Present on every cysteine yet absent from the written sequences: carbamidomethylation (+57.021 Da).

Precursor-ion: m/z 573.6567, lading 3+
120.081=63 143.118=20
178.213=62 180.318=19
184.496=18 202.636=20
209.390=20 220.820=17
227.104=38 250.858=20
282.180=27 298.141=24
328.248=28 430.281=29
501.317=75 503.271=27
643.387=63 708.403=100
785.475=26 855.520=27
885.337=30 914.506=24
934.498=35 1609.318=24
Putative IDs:
  PALLAGGGAPEAAAAAALAR (prob. 90%)
Share of listed intensity explained: 53%; Cleavages seen: 7 of 19; Organism: Trichoplusia ni; Order taken from the database: P1-L3, L4-A9, A17-R20
Peak annotations:
227.104 int. PE
282.180 b3
298.141 int. APE
430.281 y4
501.317 y5
643.387 y7
708.403 b9
785.475 y9
914.506 y10
934.498 b11

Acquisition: Species listed for the study: Spodoptera frugiperda and Trichoplusia ni. Conditions of this sample: strain: High Five; material: cells; extract: tryptic peptides, high pH reversed-phase prefractionated; method: MaxQuant Andromeda peak list, HCD FTMS. The digesting enzyme was trypsin. Fragments with a clear isotope pattern were recalculated as singly charged ions.